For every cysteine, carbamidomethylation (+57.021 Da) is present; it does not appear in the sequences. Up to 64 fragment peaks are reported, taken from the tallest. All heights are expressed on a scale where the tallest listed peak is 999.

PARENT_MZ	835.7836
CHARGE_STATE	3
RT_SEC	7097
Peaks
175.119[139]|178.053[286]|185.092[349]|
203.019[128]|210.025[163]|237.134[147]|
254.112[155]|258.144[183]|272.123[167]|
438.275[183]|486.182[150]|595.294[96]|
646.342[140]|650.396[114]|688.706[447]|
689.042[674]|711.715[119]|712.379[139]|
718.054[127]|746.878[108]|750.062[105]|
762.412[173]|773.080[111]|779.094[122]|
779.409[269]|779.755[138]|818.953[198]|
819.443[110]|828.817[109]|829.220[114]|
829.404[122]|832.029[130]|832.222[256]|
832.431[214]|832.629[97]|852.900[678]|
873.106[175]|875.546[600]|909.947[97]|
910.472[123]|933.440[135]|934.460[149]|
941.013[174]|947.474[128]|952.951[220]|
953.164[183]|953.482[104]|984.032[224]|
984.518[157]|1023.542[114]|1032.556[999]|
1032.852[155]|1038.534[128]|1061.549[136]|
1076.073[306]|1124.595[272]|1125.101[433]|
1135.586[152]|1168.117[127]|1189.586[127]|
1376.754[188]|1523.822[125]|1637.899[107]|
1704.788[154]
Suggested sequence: VASPSPSGSVLFTDEGVPKFLSRK
Probability: 0.90
Mods: none
Theoretical neutral mass: 2504.3275 Da
Species: Homo sapiens
Precursor neutral mass: 2504.329 Da
Peak identities:
y19^2+ 1032.556
y7 875.546
y21^2+ iso1 1125.101
y20^2+ 1076.073
y21^2+ 1124.595
y18^2+ 984.032
y14^2+ 818.953
y12 1376.754
b3 258.144
y7^2+ 438.275
y13^2+ 762.412
internal SPS 272.123
internal SPS-H2O 254.112
y22^2+ 1168.117
y13 1523.822
y5 650.396
y19-H2O^2+ 1023.542

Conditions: Organisms in this study: Homo sapiens and Mus musculus. Proteolysis: trypsin. Instrument: Q Exactive.